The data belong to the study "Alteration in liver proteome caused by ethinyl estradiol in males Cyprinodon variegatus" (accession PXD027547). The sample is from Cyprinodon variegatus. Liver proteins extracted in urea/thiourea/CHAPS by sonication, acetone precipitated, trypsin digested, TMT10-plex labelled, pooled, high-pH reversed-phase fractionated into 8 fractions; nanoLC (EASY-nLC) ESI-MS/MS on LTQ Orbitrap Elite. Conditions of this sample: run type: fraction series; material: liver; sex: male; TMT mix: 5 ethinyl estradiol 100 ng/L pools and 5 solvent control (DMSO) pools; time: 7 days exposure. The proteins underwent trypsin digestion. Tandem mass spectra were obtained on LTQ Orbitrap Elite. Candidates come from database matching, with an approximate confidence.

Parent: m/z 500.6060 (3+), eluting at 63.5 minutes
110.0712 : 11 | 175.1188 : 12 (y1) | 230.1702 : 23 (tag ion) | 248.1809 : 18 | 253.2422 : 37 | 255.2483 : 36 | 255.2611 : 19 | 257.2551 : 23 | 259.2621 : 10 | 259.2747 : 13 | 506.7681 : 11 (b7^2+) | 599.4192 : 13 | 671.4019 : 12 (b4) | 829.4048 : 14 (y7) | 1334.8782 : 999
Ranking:
* (tmt)-AVRDPEDLEAR | probable
Calculated monoisotopic mass: 1498.7943 Da | Precursor error: +1.3 ppm | Explained intensity: 6% | Bonds covered: 3 of 10 | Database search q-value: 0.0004 | Order not shown by the fragments: A1-D4, P5-D7, L8-A10